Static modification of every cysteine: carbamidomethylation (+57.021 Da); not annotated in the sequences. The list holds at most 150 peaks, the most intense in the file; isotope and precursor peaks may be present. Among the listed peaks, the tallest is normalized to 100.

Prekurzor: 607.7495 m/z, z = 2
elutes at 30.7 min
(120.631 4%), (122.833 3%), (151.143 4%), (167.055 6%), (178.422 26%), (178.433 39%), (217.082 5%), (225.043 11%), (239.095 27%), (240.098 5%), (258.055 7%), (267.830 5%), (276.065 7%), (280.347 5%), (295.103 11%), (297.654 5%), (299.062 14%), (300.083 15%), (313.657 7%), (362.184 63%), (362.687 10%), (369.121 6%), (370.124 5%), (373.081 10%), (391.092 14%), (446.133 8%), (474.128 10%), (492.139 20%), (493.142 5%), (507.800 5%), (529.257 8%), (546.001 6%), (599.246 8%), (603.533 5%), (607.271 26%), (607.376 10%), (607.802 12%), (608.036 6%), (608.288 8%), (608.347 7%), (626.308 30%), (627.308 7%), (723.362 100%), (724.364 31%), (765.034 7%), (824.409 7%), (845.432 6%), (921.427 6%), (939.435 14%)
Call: (+27.99)-SCDTPPPCPR
Reliability: weak
Not ruled out: S(+27.99)CDTPPPCPR - weak
Too few site-determining ions to place the modification firmly.
Protein match: Immunoglobulin heavy constant gamma 3 (IGHG3, P01860)
Annotated peaks for the leading candidate:
529.26	y(4)
626.31	y(5)
313.66	y(5)^2
723.36	y(6)
362.18	y(6)^2
824.41	y(7)
939.44	y(8)
276.07	b(2)
391.09	b(3)
492.14	b(4)
921.43	y(8)-18
258.06	b(2)-18
373.08	b(3)-18
474.13	b(4)-18
217.08	internal-DT
362.69	y(6)^2+i
493.14	b(4)+i
627.31	y(5)+i
724.36	y(6)+i

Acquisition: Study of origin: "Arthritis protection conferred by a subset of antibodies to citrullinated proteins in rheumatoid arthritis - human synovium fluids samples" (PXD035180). The origin of the sample is Homo sapiens. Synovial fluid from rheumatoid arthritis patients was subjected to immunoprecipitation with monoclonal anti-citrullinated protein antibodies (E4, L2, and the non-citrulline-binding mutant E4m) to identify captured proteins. Conditions of this sample: material: synovial fluid, immunoprecipitated; clinical group: rheumatoid arthritis. Cleavage enzyme: trypsin. Instrument and fragmentation method: Orbitrap Fusion Lumos, HCD.